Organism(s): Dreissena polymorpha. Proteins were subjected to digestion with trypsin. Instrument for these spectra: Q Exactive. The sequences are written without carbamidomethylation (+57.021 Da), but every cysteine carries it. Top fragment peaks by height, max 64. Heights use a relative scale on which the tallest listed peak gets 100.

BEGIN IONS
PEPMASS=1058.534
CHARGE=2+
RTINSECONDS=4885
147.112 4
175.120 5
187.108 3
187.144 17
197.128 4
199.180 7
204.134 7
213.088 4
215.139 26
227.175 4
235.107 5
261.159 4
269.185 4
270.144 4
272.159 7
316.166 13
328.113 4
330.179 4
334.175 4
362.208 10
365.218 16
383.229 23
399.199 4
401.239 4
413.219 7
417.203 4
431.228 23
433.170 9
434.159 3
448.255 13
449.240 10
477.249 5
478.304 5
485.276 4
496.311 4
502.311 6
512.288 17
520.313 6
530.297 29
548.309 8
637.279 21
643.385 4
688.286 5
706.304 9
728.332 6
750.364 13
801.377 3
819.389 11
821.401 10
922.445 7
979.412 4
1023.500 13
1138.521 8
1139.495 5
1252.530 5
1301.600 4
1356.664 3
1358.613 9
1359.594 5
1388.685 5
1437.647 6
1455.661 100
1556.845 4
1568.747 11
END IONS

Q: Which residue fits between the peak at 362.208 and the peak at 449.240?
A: Difference 87.032, in line with serine (S) (residue mass 87.032).

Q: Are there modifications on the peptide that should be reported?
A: The answer is no.

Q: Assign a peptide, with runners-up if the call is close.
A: TLFSVIPGYDTTAICCLGK [0.90]

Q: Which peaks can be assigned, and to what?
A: y13 1455.661; b5-H2O 530.297; b2 215.139; b4-H2O 431.228; y5 637.279; a2 187.144; y9 1023.500; int FSV-H2O 316.166; y6 750.364; y14 1568.747; y7 821.401; b3 362.208; b4 449.240; int PGYD 433.170; y12 1358.613; y10 1138.521; b5 548.309; y8 922.445; y2 204.134; y13(2+) 728.332; a5 520.313; y13-H2O 1437.647; int FS 235.107; y4 477.249; b6-H2O 643.385; int FSV 334.175; int LF 261.159; b2-H2O 197.128; y1 147.112; y2-NH3 187.108

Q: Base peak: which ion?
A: It is y13 at m/z 1455.661: the last 13 residues (PGYDTTAICCLGK), charge 1+.

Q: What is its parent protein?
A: Cytosol aminopeptidase (DPMN_167154, A0A9D4IYI9), residues 56 to 74.

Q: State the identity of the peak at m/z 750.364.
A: m/z 750.364 is identified as y6, representing the last 6 residues (ICCLGK), charge 1+.